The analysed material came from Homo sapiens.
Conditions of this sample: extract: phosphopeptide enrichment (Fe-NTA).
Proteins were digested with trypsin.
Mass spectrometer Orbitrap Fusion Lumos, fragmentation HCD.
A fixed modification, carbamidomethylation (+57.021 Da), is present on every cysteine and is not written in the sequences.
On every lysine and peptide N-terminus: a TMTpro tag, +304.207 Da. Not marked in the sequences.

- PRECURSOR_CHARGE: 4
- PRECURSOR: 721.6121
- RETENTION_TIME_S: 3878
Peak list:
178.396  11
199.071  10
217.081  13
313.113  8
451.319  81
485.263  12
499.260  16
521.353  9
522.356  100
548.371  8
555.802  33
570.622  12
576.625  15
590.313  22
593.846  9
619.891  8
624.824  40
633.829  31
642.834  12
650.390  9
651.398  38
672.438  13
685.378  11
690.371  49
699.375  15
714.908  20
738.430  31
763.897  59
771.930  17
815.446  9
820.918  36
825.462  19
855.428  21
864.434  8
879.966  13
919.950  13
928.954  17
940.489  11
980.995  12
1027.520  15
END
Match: RAS[+79.9663]QGLLSSIENSESDSSEAK
Estimated confidence: 0.90
Not ruled out: RASQGLLS[+79.9663]SIENSESDSSEAK - 0.05
Too few site-determining ions to place the modification firmly.
PTMs: phosphorylation on S3
Formula: C103[13C]14H198N29[15N]4O48P
Bonds covered: 14 of 20
Protein's organism: Homo sapiens
Measured neutral mass: 2882.419 Da
Residues the ladder does not order: R1-L6
Assigned peaks under the best match: [(199.071, "int SE-H2O"), (217.081, "int SE"), (451.319, "y(1)"), (499.260, "b(6)++"), (522.356, "y(2)"), (555.802, "b(7)++"), (590.313, "b(8)-H2O++"), (593.846, "b(9)-H3PO4++"), (633.829, "b(9)-H2O++"), (642.834, "b(9)++"), (650.390, "b(10)-H3PO4++"), (651.398, "y(3)"), (690.371, "b(10)-H2O++"), (699.375, "b(10)++"), (714.908, "b(11)-H3PO4++"), (738.430, "y(4)"), (763.897, "b(11)++"), (771.930, "b(12)-H3PO4++"), (815.446, "b(13)-H3PO4++"), (820.918, "b(12)++"), (825.462, "y(5)"), (855.428, "b(13)-H2O++"), (864.434, "b(13)++"), (879.966, "b(14)-H3PO4++"), (919.950, "b(14)-H2O++"), (928.954, "b(14)++"), (940.489, "y(6)"), (980.995, "b(16)-H3PO4++"), (1027.520, "y(7)")]